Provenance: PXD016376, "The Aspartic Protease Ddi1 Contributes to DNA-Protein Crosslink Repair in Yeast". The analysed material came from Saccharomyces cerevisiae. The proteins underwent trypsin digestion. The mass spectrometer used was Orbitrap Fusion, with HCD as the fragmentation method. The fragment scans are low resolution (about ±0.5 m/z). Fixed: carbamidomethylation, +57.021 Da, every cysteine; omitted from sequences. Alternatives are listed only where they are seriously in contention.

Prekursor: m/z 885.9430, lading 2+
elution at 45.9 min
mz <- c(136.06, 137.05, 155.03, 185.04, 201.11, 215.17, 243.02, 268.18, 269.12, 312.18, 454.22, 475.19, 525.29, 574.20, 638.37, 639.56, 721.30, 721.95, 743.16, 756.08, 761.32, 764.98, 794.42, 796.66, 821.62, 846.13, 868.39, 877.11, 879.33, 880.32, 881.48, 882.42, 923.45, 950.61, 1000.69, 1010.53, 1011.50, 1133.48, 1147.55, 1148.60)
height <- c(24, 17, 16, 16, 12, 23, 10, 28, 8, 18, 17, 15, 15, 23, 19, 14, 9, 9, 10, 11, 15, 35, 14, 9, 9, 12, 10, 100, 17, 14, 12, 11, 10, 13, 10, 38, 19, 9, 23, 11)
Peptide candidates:
1. EISYMHSEGVLAGELK(+8) [99%]
Precursor mass error: -2.0 ppm
Intensity explained: 71%
Cleavages seen: 12 of 15
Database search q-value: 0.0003
Protein: Glutamine--fructose-6-phosphate aminotransferase [isomerizing] (GFA1, P14742)
Neutral mass: 1769.871 Da
Residues whose order the peaks leave open: Y4-M5, G9-V10, G13-E14
What each peak is: 136.06 is Imm-Y; 155.03 is y_1; 215.17 is a_2; 243.02 is b_2; 268.18 is y_2; 312.18 is b_3-H2O; 454.22 is y_4; 475.19 is b_4-H2O; 525.29 is y_5; 574.20 is y_11^2; 638.37 is y_6; 721.30 is y_13^2; 761.32 is b_6; 764.98 is y_14^2; 794.42 is y_8; 821.62 is y_15^2; 877.11 is precursor-H2O^2; 923.45 is y_9; 1010.53 is y_10; 1011.50 is y_10 isotope; 1133.48 is b_10; 1147.55 is y_11; 1148.60 is y_11 isotope